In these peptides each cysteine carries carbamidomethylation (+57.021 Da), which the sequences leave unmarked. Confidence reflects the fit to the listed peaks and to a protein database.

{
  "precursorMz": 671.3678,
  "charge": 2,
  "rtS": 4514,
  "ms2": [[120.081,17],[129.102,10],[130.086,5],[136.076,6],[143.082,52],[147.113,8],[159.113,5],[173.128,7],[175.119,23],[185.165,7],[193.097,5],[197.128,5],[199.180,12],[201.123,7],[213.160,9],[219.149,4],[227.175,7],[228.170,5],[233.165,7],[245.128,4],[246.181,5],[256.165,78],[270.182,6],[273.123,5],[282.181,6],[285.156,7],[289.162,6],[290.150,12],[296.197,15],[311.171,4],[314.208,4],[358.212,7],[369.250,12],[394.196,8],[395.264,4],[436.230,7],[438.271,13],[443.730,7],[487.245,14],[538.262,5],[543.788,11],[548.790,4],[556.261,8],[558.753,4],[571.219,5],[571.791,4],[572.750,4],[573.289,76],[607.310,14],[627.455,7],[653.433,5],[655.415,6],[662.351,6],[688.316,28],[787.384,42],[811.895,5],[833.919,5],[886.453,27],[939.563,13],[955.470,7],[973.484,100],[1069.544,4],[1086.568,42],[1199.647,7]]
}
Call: (carb)-VLLSVVDHFNR [99%]
PTMs: carbamylation on the N-terminus
Formula: C60H96N18O17
Mass error: +0.7 ppm
Explained intensity: 75%
Neutral mass: 1340.721 Da
Order not fixed by the main ion series: none
Ions assigned:
m/z 175.119: y1
m/z 289.162: y2
m/z 436.230: y3
m/z 573.289: y4
m/z 688.316: y5
m/z 787.384: y6
m/z 394.196: y6++
m/z 886.453: y7
m/z 443.730: y7++
m/z 973.484: y8
m/z 487.245: y8++
m/z 1086.568: y9
m/z 543.788: y9++
m/z 1199.647: y10
m/z 143.082: b1
m/z 256.165: b2
m/z 369.250: b3
m/z 556.261: y4-NH3
m/z 955.470: y8-H2O
m/z 1069.544: y9-NH3
m/z 438.271: b4-H2O
m/z 228.170: a2
m/z 173.128: int. LS-CO
m/z 199.180: int. LL-CO
m/z 201.123: int. LS
m/z 227.175: int. LL
m/z 296.197: int. LLS-H2O
m/z 314.208: int. LLS
m/z 120.081: immonium F

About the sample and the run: Organism of origin: Homo sapiens. Experimental condition: clinical group: histologically normal; time: adult; material: CD4+ T cells; extract: basic reversed-phase peptide fractionation; method: basic reversed-phase fractionation, LTQ Orbitrap Elite; fraction: 03. Method used for fragmentation: HCD.